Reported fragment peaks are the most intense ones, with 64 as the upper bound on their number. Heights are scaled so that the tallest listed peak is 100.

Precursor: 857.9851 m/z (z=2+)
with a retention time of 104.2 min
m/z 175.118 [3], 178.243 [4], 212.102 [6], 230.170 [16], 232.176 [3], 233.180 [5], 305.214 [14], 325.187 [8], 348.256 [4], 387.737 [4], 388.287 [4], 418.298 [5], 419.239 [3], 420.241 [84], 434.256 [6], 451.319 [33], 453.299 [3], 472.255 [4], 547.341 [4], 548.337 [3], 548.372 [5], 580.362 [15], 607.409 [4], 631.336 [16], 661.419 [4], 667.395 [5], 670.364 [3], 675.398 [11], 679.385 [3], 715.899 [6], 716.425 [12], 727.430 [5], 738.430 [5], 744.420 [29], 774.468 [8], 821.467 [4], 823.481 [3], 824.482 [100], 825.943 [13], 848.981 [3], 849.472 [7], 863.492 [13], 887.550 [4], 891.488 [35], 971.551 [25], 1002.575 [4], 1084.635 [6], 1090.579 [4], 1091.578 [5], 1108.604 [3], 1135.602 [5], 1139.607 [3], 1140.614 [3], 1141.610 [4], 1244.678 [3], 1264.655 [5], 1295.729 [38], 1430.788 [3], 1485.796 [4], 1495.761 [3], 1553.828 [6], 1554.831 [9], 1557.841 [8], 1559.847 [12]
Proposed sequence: [TMTpro]-DPNLFPFEK[TMTpro] (99%)
Molecular formula: C69[13C]14H125N13[15N]4O21
Precursor mass error: -1.8 ppm
Explained intensity: 68%
Bonds covered: 7 of 8
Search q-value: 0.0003
Taxon: Homo sapiens
Measured neutral mass: 1713.956 Da
Residues the ladder does not order: P2-N3
Peak identities:
m/z 175.118 [3] ?, 178.243 [4] ?, 212.102 [6] internal-PN, 230.170 [16] ?, 232.176 [3] ?, 233.180 [5] ?, 305.214 [14] intact tag, 325.187 [8] internal-PNL, 348.256 [4] ?, 387.737 [4] ?, 388.287 [4] ?, 418.298 [5] ?, 419.239 [3] ?, 420.241 [84] b1, 434.256 [6] ?, 451.319 [33] y1, 453.299 [3] ?, 472.255 [4] internal-PNLF, 547.341 [4] ?, 548.337 [3] ?, 548.372 [5] ?, 580.362 [15] y2, 607.409 [4] ?, 631.336 [16] b3, 661.419 [4] ?, 667.395 [5] ?, 670.364 [3] ?, 675.398 [11] ?, 679.385 [3] ?, 715.899 [6] ?, 716.425 [12] a4, 727.430 [5] y3, 738.430 [5] ?, 744.420 [29] b4, 774.468 [8] ?, 821.467 [4] ?, 823.481 [3] ?, 824.482 [100] y4, 825.943 [13] ?, 848.981 [3] parent-H2O 2+, 849.472 [7] parent-NH3 2+, 863.492 [13] a5, 887.550 [4] ?, 891.488 [35] b5, 971.551 [25] y5, 1002.575 [4] ?, 1084.635 [6] y6, 1090.579 [4] ?, 1091.578 [5] ?, 1108.604 [3] ?, 1135.602 [5] b7, 1139.607 [3] ?, 1140.614 [3] ?, 1141.610 [4] ?, 1244.678 [3] ?, 1264.655 [5] b8, 1295.729 [38] y8, 1430.788 [3] ?, 1485.796 [4] ?, 1495.761 [3] ?, 1553.828 [6] ?, 1554.831 [9] ?, 1557.841 [8] ?, 1559.847 [12] ?
Likely interfering peptide: [TMTpro]-ELQVLDGANIQSIM[Oxidation]ASEK[TMTpro], 3+, precursor 857.47. Ions: b2 547.341, y3 667.395, b3 675.398, y4 738.430, b4 774.468, b5 887.550, b6 1002.575, b9 1244.678

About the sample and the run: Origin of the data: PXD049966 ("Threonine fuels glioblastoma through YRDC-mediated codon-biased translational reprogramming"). The material is from Homo sapiens. Experimental condition: strain: GSC456; material: glioblastoma stem cells; health: glioblastoma; fraction: 04. The peptides come from proteins digested with trypsin. Acquisition: HCD on Orbitrap Fusion Lumos.